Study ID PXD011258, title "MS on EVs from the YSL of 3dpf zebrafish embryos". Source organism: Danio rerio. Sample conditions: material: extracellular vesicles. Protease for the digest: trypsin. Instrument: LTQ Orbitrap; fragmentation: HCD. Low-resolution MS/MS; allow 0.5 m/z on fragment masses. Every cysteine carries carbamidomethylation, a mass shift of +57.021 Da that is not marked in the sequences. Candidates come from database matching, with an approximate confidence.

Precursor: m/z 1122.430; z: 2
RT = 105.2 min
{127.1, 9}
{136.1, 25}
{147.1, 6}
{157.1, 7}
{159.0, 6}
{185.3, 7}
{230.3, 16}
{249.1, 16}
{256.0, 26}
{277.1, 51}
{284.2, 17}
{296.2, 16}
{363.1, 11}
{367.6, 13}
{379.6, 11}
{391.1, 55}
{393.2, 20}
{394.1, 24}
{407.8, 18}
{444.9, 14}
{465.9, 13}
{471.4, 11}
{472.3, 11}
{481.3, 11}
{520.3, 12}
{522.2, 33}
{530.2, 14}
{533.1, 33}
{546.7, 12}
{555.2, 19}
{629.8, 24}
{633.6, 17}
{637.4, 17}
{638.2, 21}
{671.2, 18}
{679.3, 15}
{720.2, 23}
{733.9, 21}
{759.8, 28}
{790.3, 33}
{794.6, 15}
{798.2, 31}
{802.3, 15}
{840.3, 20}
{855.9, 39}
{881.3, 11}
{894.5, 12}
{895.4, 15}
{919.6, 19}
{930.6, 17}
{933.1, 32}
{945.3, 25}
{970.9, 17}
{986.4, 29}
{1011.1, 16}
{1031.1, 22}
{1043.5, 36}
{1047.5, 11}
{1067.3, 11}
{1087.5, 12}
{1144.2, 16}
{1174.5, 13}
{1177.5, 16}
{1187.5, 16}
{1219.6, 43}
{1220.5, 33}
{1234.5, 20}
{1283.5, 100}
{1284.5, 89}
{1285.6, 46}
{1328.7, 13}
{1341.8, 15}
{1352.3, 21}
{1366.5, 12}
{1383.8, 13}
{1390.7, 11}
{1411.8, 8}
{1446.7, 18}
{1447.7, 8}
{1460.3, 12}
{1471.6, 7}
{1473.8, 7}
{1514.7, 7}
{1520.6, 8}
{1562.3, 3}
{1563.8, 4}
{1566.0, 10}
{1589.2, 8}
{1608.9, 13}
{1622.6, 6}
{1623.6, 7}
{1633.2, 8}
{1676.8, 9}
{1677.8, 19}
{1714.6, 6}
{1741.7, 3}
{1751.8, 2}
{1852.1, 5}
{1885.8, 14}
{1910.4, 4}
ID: FEMCDDYPSLMAM(+15.99)GWCSK
Estimated confidence: 60%
Lower-ranked matches: FEMCDDYPSLM(+15.99)AMGWCSK (prob. 40%)
These differ only in where the modification sits.
Protein: Beta-crystallin A2 (cryba2a, Q6IQU2) | Position in protein: 121-138 | Organism: Danio rerio | Observed mass: 2242.845 Da
Peaks accounted for for the leading candidate: 136.1 -> Y immonium, 147.1 -> y1, 159.0 -> W immonium, 249.1 -> a2, 277.1 -> b2, 394.1 -> y3, 637.4 -> y5, 798.2 -> b6, 986.4 -> y8, 1283.5 -> y11, 1284.5 -> y11 iso1, 1446.7 -> y12, 1447.7 -> y12 iso1, 1676.8 -> y14